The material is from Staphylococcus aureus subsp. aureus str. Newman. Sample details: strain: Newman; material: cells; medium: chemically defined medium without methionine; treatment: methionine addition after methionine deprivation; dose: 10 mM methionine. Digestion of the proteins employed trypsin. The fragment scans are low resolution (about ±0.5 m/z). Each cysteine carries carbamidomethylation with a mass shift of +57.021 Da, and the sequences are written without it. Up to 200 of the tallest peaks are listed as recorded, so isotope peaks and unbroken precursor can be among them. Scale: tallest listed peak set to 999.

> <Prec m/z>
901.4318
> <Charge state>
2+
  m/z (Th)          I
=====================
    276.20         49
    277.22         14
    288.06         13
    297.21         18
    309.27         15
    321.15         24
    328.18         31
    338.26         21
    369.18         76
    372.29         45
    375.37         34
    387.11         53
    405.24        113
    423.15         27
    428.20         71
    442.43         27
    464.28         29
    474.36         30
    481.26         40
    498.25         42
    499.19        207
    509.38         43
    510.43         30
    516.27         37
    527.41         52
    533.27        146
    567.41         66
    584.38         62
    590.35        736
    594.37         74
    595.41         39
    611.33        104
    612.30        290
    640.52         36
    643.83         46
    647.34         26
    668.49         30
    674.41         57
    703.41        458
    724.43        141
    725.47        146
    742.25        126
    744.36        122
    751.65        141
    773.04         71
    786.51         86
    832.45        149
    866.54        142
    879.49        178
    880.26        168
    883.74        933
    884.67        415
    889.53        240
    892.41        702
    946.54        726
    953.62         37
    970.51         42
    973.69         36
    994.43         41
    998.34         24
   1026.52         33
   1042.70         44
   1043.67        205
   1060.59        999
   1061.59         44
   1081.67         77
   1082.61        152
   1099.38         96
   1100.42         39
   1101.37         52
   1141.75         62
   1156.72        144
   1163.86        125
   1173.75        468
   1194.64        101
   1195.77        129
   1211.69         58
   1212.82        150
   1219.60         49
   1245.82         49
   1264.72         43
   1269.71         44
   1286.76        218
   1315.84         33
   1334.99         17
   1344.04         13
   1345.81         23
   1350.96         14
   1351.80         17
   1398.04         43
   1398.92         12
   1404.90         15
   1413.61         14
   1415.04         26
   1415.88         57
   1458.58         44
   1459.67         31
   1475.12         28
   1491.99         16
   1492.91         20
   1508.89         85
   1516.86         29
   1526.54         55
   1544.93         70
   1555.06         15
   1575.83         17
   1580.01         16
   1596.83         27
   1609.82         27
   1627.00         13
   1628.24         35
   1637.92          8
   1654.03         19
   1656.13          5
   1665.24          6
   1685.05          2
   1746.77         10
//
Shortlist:
- QEEELLNGGEIGQETR | confident, 99%
Modified residues: none
Formula: C73H120N22O31
Precursor mass error: +0.0 ppm
Cleavages seen: 13 of 15
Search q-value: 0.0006
Order not fixed by the main ion series: Q1-E2, T15-R16
Interpreted peaks: 276.20 = y2 | 405.24 = y3 | 533.27 = y4 | 590.35 = y5 | 703.41 = y6 | 832.45 = y7 | 889.53 = y8 | 946.54 = y9 | 1060.59 = y10 | 1173.75 = y11 | 1286.76 = y12 | 1415.88 = y13 | 1544.93 = y14 | 773.04 = y14^2 | 742.25 = b6 | 970.51 = b9 | 1212.82 = b11 | 1156.72 = y11-17 | 369.18 = b3-18 | 498.25 = b4-18 | 499.19 = b4-17 | 611.33 = b5-18 | 612.30 = b5-17 | 724.43 = b6-18 | 725.47 = b6-17 | 1081.67 = b10-18 | 1082.61 = b10-17 | 1194.64 = b11-18 | 1195.77 = b11-17 | 1508.89 = b14-18 | 1609.82 = b15-18 | 892.41 = p-18^2 | 1061.59 = y10 iso1